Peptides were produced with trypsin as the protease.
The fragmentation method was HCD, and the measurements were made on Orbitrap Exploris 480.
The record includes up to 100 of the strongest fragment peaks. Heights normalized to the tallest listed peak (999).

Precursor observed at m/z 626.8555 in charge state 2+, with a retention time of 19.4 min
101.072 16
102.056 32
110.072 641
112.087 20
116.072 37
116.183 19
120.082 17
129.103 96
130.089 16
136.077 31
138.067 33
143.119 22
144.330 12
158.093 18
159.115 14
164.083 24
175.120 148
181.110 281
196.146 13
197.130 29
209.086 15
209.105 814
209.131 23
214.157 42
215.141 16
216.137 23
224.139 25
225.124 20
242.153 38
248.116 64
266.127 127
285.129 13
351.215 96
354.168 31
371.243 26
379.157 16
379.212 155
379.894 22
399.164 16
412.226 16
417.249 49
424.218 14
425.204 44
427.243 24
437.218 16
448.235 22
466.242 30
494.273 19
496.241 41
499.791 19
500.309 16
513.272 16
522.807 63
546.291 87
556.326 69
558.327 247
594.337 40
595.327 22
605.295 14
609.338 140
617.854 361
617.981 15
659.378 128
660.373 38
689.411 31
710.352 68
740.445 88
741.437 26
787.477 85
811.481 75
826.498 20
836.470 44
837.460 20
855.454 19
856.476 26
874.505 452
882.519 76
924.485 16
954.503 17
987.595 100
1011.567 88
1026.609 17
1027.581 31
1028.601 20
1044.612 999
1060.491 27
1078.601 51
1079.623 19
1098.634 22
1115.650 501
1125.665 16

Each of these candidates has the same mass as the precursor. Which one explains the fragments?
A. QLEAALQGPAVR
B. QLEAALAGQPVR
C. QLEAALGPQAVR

It is B, QLEAALAGQPVR.

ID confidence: confident, 99%
Interpreted peaks: 617.854: precursor-H2O(2+); 175.120: y1; 609.338: b6-NH3; 740.445: y7; 1011.567: y10; 882.519: y9; 811.481: y8; 556.326: y5; 1078.601: b11; 425.204: b4-NH3; 214.157: a2; 496.241: b5-NH3; 242.153: b2; 102.056: immonium E; 354.168: b3-NH3; 371.243: y3; 224.139: b2-H2O; 112.087: immonium R-NH3; 225.124: b2-NH3; 158.093: y1-NH3; 101.072: a1; 513.272: b5; 424.218: b4-H2O